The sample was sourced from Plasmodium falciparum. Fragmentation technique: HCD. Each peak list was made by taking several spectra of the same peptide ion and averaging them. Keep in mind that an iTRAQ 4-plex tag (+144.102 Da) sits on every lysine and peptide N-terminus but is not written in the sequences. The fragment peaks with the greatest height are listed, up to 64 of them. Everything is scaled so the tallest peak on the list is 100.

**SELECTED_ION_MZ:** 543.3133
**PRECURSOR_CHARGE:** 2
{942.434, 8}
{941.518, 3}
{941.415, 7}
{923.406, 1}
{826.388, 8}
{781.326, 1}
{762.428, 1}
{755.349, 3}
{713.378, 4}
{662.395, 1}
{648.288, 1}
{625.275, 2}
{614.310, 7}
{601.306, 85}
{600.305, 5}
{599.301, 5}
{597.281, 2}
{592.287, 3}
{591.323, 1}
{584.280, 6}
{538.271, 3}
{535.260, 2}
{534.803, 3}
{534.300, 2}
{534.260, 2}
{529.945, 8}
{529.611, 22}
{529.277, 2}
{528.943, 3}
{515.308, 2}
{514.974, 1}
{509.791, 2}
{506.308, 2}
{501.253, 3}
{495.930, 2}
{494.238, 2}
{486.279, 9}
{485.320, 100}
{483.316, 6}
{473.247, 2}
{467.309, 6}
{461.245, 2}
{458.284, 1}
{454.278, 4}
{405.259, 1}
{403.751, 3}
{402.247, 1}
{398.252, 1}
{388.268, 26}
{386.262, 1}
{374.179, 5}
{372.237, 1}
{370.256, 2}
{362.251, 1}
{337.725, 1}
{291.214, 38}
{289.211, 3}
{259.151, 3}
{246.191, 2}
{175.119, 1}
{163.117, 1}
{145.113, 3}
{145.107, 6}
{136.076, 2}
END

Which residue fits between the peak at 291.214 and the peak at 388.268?
The gap equals 97.054 and corresponds to proline (P), which has a residue mass of 97.053.

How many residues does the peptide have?
The peptide is 7 residues long.

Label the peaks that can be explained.
485.320 (y3), 601.306 (b4), 291.214 (y1), 388.268 (y2), 486.279 (b3), 145.107 (cleaved tag), 584.280 (b4-NH3), 467.309 (y3-H2O), 534.803 (prec-NH3(2+)), 259.151 (b1), 370.256 (y2-H2O), 372.237 (b2), 458.284 (a3)

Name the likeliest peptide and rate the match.
NLNDPPK
Posterior probability: 98%
Not ruled out: n/a

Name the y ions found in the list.
y1, y2 and y3.

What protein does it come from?
Uncharacterized protein MAL13P1.336 (MAL13P1.336, Q8ID39), residues 673 to 679.

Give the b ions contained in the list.
b1, b2, b3 and b4.